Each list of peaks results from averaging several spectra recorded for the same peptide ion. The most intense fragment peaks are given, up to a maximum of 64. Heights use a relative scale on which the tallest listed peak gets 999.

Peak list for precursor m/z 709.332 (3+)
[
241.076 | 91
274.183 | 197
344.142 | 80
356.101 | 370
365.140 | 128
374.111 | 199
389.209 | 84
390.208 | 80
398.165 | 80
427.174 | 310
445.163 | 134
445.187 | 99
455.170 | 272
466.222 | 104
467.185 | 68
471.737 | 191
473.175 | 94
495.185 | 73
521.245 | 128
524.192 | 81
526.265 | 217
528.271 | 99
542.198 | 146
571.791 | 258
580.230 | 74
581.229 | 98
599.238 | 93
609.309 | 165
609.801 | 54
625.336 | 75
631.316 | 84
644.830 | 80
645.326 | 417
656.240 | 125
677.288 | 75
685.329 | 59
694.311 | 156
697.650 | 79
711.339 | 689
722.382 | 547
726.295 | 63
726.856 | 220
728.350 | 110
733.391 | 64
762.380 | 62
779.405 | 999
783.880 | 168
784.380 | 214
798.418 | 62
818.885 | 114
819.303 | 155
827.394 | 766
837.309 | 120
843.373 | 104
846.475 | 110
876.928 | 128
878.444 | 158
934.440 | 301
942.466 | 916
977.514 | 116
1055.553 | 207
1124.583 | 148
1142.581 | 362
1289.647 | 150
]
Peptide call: EEDVSNYFSIYGPVHDVR (0.99)
Mods: none | Formula: C95H136N24O32 | Calculated mass: 2124.9752 Da | Share of listed intensity explained: 72% | Cleavages seen: 15 of 17
Identified fragments: 779.405 [y7], 942.466 [y8], 827.394 [y14 2+], 722.382 [y6], 645.326 [y11 2+], 356.101 [b3-H2O], 1142.581 [y10], 934.440 [y16 2+], 455.170 [b4-H2O], 571.791 [y10 2+], 726.856 [y12 2+], 526.265 [y4], 784.380 [y13 2+ isotope], 1055.553 [y9], 374.111 [b3], 274.183 [y2], 471.737 [y8 2+], 783.880 [y13 2+], 819.303 [b7-H2O], 1289.647 [y11], 1124.583 [y10-H2O], 542.198 [b5-H2O], 365.140 [int SNY], 876.928 [y15 2+], 656.240 [b6-H2O], 837.309 [b7], 818.885 [y14-NH3 2+], 445.187 [a4], 528.271 [y9 2+], 473.175 [b4], 241.076 [b2-H2O], 389.209 [y3], 390.208 [y7 2+], 344.142 [int EDV], 398.165 [int YFS], 625.336 [y5], 762.380 [y7-NH3]

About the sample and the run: The sample comes from Zea mays. How were the ions fragmented? By CID.